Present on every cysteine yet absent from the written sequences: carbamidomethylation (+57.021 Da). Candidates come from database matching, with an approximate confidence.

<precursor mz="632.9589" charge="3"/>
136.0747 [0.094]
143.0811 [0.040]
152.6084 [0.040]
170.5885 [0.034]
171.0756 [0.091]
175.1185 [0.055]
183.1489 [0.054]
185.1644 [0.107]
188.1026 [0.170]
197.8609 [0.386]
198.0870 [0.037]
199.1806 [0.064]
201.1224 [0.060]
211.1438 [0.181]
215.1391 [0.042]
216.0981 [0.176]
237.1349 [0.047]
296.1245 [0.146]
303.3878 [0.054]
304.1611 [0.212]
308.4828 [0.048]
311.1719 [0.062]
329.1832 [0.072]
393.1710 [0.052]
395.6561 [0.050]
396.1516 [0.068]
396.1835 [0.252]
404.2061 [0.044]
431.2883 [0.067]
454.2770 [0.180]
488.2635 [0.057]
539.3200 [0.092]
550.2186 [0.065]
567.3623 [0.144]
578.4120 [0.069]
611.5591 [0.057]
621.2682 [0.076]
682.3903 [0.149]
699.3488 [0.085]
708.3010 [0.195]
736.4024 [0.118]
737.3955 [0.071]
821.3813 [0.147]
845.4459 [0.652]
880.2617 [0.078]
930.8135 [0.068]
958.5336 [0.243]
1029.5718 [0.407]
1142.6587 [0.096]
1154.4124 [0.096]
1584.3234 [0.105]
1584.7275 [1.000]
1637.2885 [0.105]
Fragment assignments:
mz,ion
175.1185,y1
304.1611,y2
550.2186,y4
621.2682,y5
708.3010,y6
821.3813,y7
Best match: GESDNM(+15.99)IVTILSAMDER
Est. probability: 0.90
Modifications: oxidation on M6
Molecular formula: C76H129N21O31S2
Theoretical neutral mass: 1895.8605 Da
Precursor mass error: -3.0 ppm
Matched intensity: 10%
Bonds covered: 6 of 16
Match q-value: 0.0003
Protein: Eukaryotic translation initiation factor 5A (G4VDD2)
Location: 133-149
Taxon: Schistosoma mansoni
Observed mass: 1895.855 Da
Order not shown by the fragments: G1-I10, M14-D15
Likely co-fragmented peptide: QSPLISQLALYDIAHVK (3+), giving b2 216.0981, y4 454.2770, b5 539.3200, y5 567.3623, y6 682.3903, y7 845.4459, y8 958.5336, y9 1029.5718, y10 1142.6587

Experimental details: This sample is of Schistosoma mansoni origin. Sample conditions: material: esophageal fragment of adult worm; time: adult, 45 days after mouse infection. Digestion enzyme: trypsin. The mass spectrometer was Q Exactive HF.